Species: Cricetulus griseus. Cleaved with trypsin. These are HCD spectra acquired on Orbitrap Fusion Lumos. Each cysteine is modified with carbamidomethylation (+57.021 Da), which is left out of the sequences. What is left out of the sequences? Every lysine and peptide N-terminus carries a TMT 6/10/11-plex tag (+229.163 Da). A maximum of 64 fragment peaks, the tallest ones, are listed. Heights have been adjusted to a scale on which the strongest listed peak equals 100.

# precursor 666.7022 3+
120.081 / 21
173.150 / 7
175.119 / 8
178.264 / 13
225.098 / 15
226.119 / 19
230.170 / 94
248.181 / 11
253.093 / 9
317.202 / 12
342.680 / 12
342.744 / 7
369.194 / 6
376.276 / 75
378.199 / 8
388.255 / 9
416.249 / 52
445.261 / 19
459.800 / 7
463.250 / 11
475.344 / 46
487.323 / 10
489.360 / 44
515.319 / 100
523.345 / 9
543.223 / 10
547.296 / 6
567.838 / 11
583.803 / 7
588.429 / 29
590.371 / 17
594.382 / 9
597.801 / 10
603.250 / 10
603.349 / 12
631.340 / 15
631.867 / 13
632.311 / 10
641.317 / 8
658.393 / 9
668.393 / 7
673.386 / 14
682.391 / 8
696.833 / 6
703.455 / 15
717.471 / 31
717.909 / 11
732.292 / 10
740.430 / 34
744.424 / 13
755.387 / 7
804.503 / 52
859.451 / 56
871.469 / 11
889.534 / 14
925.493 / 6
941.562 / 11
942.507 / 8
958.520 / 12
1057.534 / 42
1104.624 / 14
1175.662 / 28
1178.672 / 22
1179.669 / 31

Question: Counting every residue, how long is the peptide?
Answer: 13 residues long.

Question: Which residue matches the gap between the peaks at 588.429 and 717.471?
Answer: gap=129.042; residue=glutamate (E); residue mass=129.043

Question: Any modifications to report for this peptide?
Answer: No modifications to list.

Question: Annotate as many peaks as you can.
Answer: b2 (515.32), whole tag (230.17), y1 (376.28), b1 (416.25), y5 (804.50), y2 (489.36), b7 (1057.53), b4 (740.43), y4 (717.47), y3 (588.43), int(PQ) (226.12), int(HS) (225.10), b5 (871.47), y6 (941.56), a2 (487.32), b8 2+ (597.80), b9-H2O 2+ (632.31), int(PQMAD) (543.22), int(DH) (253.09), a1 (388.26), b9 2+ (641.32), b6 (942.51), b10-H2O 2+ (696.83)

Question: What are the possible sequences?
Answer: WVPQMADHSEVLK
Assignment confidence: confident, 99%

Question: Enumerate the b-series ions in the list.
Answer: b1, b2, b4, b5, b6, b7, b8 and b9.

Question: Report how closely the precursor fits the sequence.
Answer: The error is +1.9 ppm, given a calculated m/z of 666.7009.

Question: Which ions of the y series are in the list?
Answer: y1, y2, y3, y4, y5 and y6.